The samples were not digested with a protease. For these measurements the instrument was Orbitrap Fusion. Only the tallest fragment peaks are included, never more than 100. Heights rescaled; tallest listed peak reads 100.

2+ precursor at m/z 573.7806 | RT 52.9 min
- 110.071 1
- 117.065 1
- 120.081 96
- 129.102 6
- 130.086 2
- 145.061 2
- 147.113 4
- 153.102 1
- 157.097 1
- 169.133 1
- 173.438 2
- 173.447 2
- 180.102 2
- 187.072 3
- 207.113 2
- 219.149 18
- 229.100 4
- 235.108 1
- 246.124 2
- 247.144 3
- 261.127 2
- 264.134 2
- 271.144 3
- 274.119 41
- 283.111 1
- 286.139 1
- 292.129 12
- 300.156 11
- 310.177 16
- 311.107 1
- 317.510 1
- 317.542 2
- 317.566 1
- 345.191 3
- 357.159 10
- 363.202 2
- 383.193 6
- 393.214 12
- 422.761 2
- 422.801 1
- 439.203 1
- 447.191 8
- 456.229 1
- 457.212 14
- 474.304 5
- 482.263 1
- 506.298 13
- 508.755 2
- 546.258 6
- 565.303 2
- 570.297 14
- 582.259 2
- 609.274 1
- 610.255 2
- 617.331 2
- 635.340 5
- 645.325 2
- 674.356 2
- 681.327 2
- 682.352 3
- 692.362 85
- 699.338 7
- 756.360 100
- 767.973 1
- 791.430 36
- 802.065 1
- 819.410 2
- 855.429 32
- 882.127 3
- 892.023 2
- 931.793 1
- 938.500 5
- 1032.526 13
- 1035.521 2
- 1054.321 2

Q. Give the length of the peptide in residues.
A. Peptide length = 10 residues.

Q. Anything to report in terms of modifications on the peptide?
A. Yes. On the peptide: oxidation on M8.

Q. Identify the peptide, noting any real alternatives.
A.
- GSFVGELM[Oxidation]YK (0.99)

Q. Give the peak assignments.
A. 147.11 (y_1); 310.18 (y_2); 457.21 (y_3); 570.30 (y_4); 699.34 (y_5); 756.36 (y_6); 855.43 (y_7); 145.06 (b_2); 292.13 (b_3); 129.10 (y_1-H2O); 130.09 (y_1-NH3); 393.21 (y_3-CH4SO); 439.20 (y_3-H2O); 506.30 (y_4-CH4SO); 635.34 (y_5-CH4SO); 681.33 (y_5-H2O); 692.36 (y_6-CH4SO); 791.43 (y_7-CH4SO); 938.50 (y_8-CH4SO); 274.12 (b_3-H2O); 117.07 (a_2); 264.13 (a_3); 157.10 (int. VG); 187.07 (int. GE); 207.11 (int. SF-CO); 219.15 (int. FV-CO); 235.11 (int. SF); 247.14 (int. FV); 261.13 (int. LM[Oxidation]); 283.11 (int. M[Oxidation]Y-CO); 286.14 (int. VGE); 300.16 (int. GEL); 311.11 (int. M[Oxidation]Y); 447.19 (int. GELM[Oxidation]); 120.08 (F immonium)

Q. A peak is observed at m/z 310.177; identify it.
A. The peak at m/z 310.177 is assigned to y_2, which represents the last 2 residues (YK), charge 1+.